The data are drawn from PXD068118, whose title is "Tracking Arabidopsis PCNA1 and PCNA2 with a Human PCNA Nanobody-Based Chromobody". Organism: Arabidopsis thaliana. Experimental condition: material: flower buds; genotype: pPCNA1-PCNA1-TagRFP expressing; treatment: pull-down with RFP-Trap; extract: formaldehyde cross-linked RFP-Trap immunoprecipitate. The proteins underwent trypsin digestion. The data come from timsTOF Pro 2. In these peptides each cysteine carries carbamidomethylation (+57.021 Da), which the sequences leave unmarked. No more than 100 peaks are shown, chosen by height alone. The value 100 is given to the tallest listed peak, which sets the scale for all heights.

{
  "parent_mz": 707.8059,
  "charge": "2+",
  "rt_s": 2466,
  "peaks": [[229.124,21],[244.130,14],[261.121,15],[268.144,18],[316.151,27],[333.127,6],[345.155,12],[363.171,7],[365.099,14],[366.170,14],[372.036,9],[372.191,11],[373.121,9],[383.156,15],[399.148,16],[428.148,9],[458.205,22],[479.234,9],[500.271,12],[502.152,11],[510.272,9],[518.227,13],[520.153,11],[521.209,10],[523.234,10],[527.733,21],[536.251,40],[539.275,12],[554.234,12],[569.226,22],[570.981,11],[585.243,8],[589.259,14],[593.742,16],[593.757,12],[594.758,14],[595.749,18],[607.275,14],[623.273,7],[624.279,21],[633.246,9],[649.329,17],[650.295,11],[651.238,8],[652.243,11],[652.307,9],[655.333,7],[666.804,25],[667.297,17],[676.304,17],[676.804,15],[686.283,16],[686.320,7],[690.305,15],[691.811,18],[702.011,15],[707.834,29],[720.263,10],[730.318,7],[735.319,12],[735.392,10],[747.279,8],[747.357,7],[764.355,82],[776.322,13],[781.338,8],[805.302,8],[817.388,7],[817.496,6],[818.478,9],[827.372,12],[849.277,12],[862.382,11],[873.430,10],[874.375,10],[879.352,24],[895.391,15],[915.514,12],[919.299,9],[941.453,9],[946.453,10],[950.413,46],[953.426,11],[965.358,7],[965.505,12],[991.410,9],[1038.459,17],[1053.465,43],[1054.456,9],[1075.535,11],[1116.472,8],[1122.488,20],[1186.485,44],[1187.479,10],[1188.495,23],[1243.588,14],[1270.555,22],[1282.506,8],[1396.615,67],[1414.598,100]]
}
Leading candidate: N[Deamidated]LSM[Oxidation]GMN[Deamidated]LGNMSK
Confidence in the match: fairly confident, 90%
Modified residues: deamidation on N1, oxidation on M4 and deamidation on N7; Molecular formula: C55H95N15O22S3; Monoisotopic mass: 1413.5938 Da; Mass error: +2.4 ppm; Explained intensity: 28%; Cleavages seen: 8 of 12
Fragment annotation: 479.23 = y4; 536.25 = y5 +G; 649.33 = y6 +L; 764.36 = y7 +N[Deamidated]; 895.39 = y8 +M; 1186.49 = y11 +SM[Oxidation]G; 593.74 = y11^2+; 650.30 = y12^2+ +L; 316.15 = b3 +N[Deamidated]LS; 651.24 = b6 +M[Oxidation]GM; 879.35 = b8 +N[Deamidated]L; 518.23 = y5-H2O; 1122.49 = y11-CH4SO; 585.24 = y11-NH3^2+; 633.25 = b6-H2O; 1414.60 = precursor; 1187.48 = y11 M+1